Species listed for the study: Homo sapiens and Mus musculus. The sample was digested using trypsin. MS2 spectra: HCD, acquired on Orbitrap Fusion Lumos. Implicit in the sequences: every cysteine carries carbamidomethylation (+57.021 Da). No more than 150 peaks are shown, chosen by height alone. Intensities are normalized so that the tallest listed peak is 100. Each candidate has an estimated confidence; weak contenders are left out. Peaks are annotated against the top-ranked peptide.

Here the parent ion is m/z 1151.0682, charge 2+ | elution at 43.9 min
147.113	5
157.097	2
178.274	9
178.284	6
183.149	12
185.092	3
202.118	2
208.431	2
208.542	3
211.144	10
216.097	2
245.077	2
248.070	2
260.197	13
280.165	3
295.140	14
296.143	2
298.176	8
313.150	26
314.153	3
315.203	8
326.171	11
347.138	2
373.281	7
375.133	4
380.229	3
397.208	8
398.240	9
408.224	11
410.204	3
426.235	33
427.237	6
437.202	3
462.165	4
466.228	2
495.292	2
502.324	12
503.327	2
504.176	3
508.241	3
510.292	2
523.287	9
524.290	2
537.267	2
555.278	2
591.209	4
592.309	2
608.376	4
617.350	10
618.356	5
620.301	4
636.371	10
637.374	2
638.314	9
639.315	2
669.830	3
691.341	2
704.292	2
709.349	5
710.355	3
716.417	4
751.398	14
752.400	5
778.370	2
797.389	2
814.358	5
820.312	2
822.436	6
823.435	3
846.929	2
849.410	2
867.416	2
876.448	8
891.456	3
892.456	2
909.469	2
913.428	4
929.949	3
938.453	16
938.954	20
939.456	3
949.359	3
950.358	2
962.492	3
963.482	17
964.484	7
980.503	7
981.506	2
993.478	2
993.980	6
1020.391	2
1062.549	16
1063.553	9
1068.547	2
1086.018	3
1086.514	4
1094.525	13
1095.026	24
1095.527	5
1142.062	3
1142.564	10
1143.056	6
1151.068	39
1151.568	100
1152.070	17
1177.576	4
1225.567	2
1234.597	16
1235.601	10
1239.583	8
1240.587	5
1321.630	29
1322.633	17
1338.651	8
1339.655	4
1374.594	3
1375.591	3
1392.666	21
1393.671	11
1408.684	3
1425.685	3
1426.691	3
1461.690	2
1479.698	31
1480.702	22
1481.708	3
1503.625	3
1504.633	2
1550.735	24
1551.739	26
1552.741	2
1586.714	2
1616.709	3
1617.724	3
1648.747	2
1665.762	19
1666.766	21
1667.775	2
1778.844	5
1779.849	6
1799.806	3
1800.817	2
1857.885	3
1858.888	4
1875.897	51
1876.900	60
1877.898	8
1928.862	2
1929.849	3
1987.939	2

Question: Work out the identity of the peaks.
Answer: 147.113 y1 +K; 260.197 y2 +L; 373.281 y3 +I; 502.324 y4 +E; 617.350 y5 +D; 716.417 y6 +V; 876.448 y7 +C; 963.482 y8 +S; 1062.549 y9 +V; 1177.576 y10 +D; 1234.597 y11 +G; 1321.630 y12 +S; 1392.666 y13 +A; 1479.698 y14 +S; 1550.735 y15 +A; 1665.762 y16 +D; 1778.844 y17 +L; 1875.897 y18 +P; 938.453 y18++; 1094.525 y21++ +PSQ; 211.144 b2 +IP; 298.176 b3 +S; 426.235 b4 +Q; 523.287 b5 +P; 636.371 b6 +L; 751.398 b7 +D; 822.436 b8 +A; 909.469 b9 +S; 980.503 b10 +A; 1239.583 b13 +SGD; 1338.651 b14 +V; 1425.685 b15 +S; 1799.806 b18 +CVD; 1928.862 b19 +E; 1461.690 y14-H2O; 1648.747 y16-NH3; 1857.885 y18-H2O; 1858.888 y18-NH3; 993.478 y19-H2O++; 1086.018 y21-NH3++; 280.165 b3-H2O; 408.224 b4-H2O; 891.456 b9-H2O; 962.492 b10-H2O; 183.149 a2; 398.240 a4; 495.292 a5; 608.376 a6; 1142.062 p-H2O++; 1151.068 p++; 157.097 internal PS-CO; 185.092 internal PS; 216.097 internal SQ; 245.077 internal DE; 248.070 internal SC; 295.140 internal PSQ-H2O; 313.150 internal PSQ; 326.171 internal PLD; 347.138 internal VSC; 375.133 internal CVD; 397.208 internal PLDA; 410.204 internal PSQP; 462.165 internal DVSC; 504.176 internal CVDE; 555.278 internal PLDASA; 638.314 internal PSQPLD; 296.143 internal PSQ-H2O isotope; 314.153 internal PSQ isotope; 427.237 b4 isotope; 503.327 y4 isotope; 524.290 b5 isotope; 618.356 y5 isotope; 637.374 b6 isotope; 639.315 internal PSQPLD isotope; 752.400 b7 isotope; 823.435 b8 isotope; 892.456 b9-H2O isotope; 938.954 y18++ isotope; 939.456 y18++ 2nd isotope; 964.484 y8 isotope; 981.506 b10 isotope; 1063.553 y9 isotope; 1086.514 y21-NH3++ isotope; 1095.026 y21++ isotope; 1095.527 y21++ 2nd isotope; 1151.568 p++ isotope; 1152.070 p++ 2nd isotope; 1235.601 y11 isotope; 1240.587 b13 isotope; 1322.633 y12 isotope; 1339.655 b14 isotope; 1393.671 y13 isotope; 1426.691 b15 isotope; 1480.702 y14 isotope; 1481.708 y14 2nd isotope; 1551.739 y15 isotope; 1552.741 y15 2nd isotope; 1666.766 y16 isotope; 1667.775 y16 2nd isotope; 1779.849 y17 isotope; 1800.817 b18 isotope; 1876.900 y18 isotope; 1877.898 y18 2nd isotope; 1929.849 b19 isotope

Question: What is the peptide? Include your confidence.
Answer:
  IPSQPLDASASGDVSCVDEILK: almost certain

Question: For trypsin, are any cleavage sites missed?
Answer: No.

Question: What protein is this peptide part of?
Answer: AF4/FMR2 family member 4 (AFF4, Q9UHB7, Homo sapiens), residues 300 to 321.